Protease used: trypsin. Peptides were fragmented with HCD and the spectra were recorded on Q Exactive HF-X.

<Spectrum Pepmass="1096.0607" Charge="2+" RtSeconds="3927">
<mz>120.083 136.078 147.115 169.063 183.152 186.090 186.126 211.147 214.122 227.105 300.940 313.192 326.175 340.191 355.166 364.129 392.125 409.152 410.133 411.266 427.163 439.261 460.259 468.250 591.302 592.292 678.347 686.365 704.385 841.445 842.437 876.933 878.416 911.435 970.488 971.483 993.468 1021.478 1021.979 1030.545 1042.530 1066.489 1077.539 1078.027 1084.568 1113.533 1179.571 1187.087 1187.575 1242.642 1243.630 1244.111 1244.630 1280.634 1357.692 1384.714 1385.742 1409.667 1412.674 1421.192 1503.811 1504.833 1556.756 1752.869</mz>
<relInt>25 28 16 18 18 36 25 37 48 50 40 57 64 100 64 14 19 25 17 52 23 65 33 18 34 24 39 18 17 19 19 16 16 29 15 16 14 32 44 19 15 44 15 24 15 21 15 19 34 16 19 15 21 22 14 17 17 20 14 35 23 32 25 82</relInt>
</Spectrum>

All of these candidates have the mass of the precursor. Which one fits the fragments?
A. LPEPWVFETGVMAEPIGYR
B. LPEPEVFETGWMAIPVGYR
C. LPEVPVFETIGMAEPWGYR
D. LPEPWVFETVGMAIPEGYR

The peptide is LPEVPVFETIGMAEPWGYR (C). Number of matched b and y ions: 2 for A, 3 for B, 12 for C and 3 for D.

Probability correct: 99%
Interpreted peaks: 678.35 [y5], 878.42 [y7], 1066.49 [y9], 1179.57 [y10], 1280.63 [y11], 1409.67 [y12], 1556.76 [y13], 1752.87 [y15], 876.93 [y15^2+], 211.15 [b2], 340.19 [b3], 439.26 [b4], 1384.71 [b13], 183.15 [a2], 411.27 [a4], 326.18 [PEV internal], 120.08 [immonium F], 136.08 [immonium Y]
Apparently also in the isolation window: GQGSNPEQLFALGYSAC[+57.0215]FNSALEHIMGQQK [z=3] - 147.12 [y1], 186.09 [b2], 460.26 [y4], 591.30 [y5], 704.39 [y6], 841.45 [y7], 911.44 [b9], 970.49 [y8]